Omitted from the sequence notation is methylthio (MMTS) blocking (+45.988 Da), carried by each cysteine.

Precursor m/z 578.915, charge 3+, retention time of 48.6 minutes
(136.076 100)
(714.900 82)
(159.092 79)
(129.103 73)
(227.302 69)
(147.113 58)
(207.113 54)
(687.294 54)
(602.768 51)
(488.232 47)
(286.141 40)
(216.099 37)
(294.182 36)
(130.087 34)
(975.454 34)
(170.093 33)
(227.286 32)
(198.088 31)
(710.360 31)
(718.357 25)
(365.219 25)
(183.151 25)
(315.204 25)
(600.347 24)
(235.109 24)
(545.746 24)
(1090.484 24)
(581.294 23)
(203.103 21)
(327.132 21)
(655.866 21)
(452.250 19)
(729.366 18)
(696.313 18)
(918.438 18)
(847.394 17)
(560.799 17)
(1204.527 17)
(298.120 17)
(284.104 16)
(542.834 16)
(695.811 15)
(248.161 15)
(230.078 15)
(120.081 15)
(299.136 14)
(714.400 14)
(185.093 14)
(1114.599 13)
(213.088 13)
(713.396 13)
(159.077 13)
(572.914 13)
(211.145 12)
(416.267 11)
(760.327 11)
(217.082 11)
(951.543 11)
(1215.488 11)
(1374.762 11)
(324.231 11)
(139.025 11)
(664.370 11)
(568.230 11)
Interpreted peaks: 147.11 = y1, 248.16 = y2, 452.25 = y4, 581.29 = y5, 718.36 = y6, 847.39 = y7, 918.44 = y8, 975.45 = y9, 488.23 = y9²⁺, 1090.48 = y10, 545.75 = y10²⁺, 1204.53 = y11, 602.77 = y11²⁺, 695.81 = y12²⁺, 760.33 = y13²⁺, 216.10 = b3, 129.10 = y1-H2O, 130.09 = y1-NH3, 687.29 = y12-NH3²⁺, 198.09 = b3-H2O, 327.13 = b4-H2O, 572.91 = p-H2O³⁺, 120.08 = Imm-F, 159.09 = Imm-W, 696.31 = y12²⁺ M+1
First choice: GGTEWNDGAEHEGFTK [high, 99%]
Modified residues: none
Chemical formula: C74H103N21O28
Calculated mass: 1733.7281 Da
Bonds covered: 12 of 15
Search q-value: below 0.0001
Neutral mass: 1733.723 Da

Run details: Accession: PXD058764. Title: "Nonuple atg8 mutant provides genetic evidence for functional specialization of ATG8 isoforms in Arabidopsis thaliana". The sample material stems from Arabidopsis thaliana. Sample details: strain: Col-0; material: seedlings, 7-day-old; extract: streptavidin pull-down of biotinylated proteins, on-bead trypsin digest. Proteins were subjected to digestion with trypsin. MS instrument: Orbitrap Exploris 480 | fragmentation: HCD.